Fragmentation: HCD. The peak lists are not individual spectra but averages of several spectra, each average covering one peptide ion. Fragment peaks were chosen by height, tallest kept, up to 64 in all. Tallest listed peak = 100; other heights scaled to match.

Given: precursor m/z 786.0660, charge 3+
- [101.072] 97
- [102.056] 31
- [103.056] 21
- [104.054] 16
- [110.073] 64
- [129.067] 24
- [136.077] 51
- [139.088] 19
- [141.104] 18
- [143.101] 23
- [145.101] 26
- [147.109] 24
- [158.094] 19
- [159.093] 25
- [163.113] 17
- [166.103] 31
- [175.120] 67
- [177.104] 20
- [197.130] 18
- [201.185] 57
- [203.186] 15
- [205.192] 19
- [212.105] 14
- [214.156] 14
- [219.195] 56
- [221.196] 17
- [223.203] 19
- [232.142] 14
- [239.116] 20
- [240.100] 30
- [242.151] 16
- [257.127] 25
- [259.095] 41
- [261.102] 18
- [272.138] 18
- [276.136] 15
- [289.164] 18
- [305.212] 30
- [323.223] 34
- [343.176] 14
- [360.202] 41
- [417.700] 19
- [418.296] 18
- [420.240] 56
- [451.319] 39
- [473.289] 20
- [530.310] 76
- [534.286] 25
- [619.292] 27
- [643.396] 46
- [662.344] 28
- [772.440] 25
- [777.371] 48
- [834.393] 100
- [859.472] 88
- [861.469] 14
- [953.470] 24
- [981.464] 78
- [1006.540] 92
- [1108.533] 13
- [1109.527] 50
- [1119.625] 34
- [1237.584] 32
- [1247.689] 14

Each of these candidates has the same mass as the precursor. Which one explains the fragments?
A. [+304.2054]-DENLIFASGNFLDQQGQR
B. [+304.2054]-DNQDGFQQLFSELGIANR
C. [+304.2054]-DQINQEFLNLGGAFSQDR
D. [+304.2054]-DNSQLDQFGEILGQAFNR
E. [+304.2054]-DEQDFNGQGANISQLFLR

[+304.2054]-DNQDGFQQLFSELGIANR, listed as B. The number of matched b and y ions is 3 for A, 19 for B, 2 for C, 4 for D and 2 for E.

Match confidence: firm, 99%
Marked peaks: 101.072 is immonium Q, 102.056 is immonium E, 158.094 is y1-NH3, 175.120 is y1, 214.156 is internal-QL-CO, 242.151 is internal-QL, 257.127 is internal-QQ, 272.138 is y2-NH3, 276.136 is internal-FQ, 289.164 is y2, 305.212 is intact tag, 343.176 is y3-NH3, 360.202 is y3, 420.240 is b1, 473.289 is y4, 530.310 is y5, 534.286 is b2, 643.396 is y6, 662.344 is b3, 772.440 is y7, 777.371 is b4, 834.393 is b5, 859.472 is y8, 953.470 is a6, 981.464 is b6, 1006.540 is y9, 1109.527 is b7, 1119.625 is y10, 1237.584 is b8, 1247.689 is y11